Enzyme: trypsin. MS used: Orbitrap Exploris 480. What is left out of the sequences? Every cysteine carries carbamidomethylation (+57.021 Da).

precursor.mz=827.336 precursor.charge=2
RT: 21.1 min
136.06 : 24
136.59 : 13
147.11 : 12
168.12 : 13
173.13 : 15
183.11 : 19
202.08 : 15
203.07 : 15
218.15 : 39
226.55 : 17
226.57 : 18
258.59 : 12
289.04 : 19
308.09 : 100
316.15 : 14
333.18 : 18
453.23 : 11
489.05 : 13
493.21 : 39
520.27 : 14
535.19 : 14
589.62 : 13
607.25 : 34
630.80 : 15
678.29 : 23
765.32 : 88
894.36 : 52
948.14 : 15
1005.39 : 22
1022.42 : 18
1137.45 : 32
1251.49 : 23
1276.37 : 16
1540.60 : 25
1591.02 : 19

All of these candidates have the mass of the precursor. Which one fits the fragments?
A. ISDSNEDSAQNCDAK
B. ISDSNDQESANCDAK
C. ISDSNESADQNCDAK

Best fit: B
The counts of b and y ions that match are 9 for A, 13 for B and 9 for C.

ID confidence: 0.99
Interpreted peaks:
147.11  y1
218.15  y2
333.18  y3
493.21  y4
607.25  y5
678.29  y6
765.32  y7
894.36  y8
1022.42  y9
1137.45  y10
1251.49  y11
1540.60  y14
316.15  b3
1005.39  y9-17
183.11  b2-18
173.13  a2
202.08  internal-SN
203.07  internal-SD